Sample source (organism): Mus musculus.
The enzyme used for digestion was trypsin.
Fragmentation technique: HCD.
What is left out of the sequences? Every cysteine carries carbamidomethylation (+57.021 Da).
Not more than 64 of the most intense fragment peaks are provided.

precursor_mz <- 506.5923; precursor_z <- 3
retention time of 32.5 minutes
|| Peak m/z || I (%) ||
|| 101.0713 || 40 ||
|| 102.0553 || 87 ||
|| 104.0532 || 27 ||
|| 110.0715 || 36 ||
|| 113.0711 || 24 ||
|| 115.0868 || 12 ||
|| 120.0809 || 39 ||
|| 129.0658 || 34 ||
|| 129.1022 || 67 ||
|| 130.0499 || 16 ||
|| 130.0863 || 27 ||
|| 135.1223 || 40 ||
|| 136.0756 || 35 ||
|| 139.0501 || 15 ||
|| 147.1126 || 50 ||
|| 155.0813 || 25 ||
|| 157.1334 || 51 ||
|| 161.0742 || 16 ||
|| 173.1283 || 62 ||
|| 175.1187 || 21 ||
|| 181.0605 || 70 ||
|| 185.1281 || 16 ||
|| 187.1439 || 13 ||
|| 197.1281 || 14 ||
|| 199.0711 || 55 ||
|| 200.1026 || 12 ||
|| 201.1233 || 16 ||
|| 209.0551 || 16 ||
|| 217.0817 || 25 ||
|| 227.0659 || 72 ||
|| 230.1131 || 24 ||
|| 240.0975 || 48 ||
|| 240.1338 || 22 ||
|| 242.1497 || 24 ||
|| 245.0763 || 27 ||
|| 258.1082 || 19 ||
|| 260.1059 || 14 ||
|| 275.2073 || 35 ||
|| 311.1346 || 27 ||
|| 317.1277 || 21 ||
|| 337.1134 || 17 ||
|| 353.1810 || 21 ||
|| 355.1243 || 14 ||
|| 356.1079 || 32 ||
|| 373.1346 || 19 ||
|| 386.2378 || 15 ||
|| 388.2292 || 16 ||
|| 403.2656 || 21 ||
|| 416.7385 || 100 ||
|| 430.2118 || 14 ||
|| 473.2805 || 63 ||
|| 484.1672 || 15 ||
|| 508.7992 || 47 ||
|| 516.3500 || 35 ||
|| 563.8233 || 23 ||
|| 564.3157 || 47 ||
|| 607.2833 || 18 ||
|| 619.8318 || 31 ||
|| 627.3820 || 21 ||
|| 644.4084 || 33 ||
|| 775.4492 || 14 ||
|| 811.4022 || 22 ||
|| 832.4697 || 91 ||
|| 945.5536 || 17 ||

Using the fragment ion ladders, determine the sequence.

The precursor has m/z 506.5923 and charge 3+, which gives a neutral mass of 1516.755 Da.

y ladder (C-terminus first), start = water + proton (19.018):
y1 147.1126: +128.0948 = K
y2 275.2073: +128.0947 = K
y3 403.2656: +128.0583 = Q
y4 516.3500: +113.0844 = L/I
y5 644.4084: +128.0584 = Q
y6 775.4492: +131.0408 = M
y7 832.4697: +57.0205 = G
y8 945.5536: +113.0839 = L/I
Beyond the last y ion, up to the whole peptide (MH+): 572.21 = a gap that this step does not resolve

The steps fix [572.21]LGMQLQKK, where a mass stands for residues that they leave open. Mass does not tell L from I, so L stands for either.

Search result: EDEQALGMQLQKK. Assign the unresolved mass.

572.21 Da is EDEQA, whose residues add up to 572.208.
Total: 1516.756 Da calculated, 1516.755 Da from the precursor.

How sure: 99%
Fragment annotation: 416.7385 y(7)++, 832.4697 y(7), 102.0553 a(1), 227.0659 b(2)-H2O, 129.1022 y(1)-H2O, 473.2805 y(8)++, 157.1334 internal AL-CO, 147.1126 y(1), 240.0975 internal EQ-H2O, 564.3157 y(10)-NH3++, 508.7992 y(9)++, 101.0713 imm. Q, 275.2073 y(2), 516.3500 y(4), 644.4084 y(5), 356.1079 b(3)-H2O, 245.0763 b(2), 130.0863 y(1)-NH3, 104.0532 imm. M, 217.0817 a(2), 242.1497 internal QL, 230.1131 internal EQ-CO, 403.2656 y(3), 317.1277 internal GMQ, 627.3820 y(5)-NH3, 258.1082 internal EQ, 373.1346 internal DEQ, 945.5536 y(8), 185.1281 internal AL, 388.2292 y(6)++, 484.1672 b(4)-H2O, 386.2378 y(3)-NH3, 430.2118 internal LGMQ, 260.1059 internal MQ, 775.4492 y(6), 355.1243 internal DEQ-H2O, 200.1026 internal QA